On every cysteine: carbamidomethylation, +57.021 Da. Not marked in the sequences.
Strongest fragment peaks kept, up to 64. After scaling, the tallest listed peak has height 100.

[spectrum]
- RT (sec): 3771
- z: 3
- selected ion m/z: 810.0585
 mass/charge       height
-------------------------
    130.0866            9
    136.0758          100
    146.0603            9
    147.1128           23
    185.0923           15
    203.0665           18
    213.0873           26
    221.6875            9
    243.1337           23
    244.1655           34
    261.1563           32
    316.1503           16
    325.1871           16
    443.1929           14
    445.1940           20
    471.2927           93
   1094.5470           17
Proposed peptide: SDIEIENGFISEPDFTYPLNK (0.90)
Modified residues: none; Formula: C110H162N24O38; Calculated monoisotopic mass: 2427.1482 Da; Precursor mass error: +2.3 ppm; Cleavages seen: 7 of 20; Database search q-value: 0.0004; From protein: Complement factor H (CFH, F7E3H8); Species: Equus caballus; Order taken from the database: S1-D2, I5-E12, P13-Y17, P18-L19
Fragment assignments:
147.11: y1+
261.16: y2+
471.29: y4+
1094.55: y9+
203.07: b2+
316.15: b3+
445.19: b4+
130.09: y1-NH3+
185.09: int PD-CO
213.09: int PD
243.13: int IE
325.19: int PLN
136.08: immonium Y

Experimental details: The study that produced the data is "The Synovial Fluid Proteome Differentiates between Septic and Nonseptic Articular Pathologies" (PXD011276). The sample comes from Equus caballus. Recorded for this sample: material: synovial fluid; health: osteoarthritis; extract: ProteoMiner low-abundance protein enrichment, on-bead tryptic digest. Digest: trypsin. Instrument for these spectra: Q Exactive.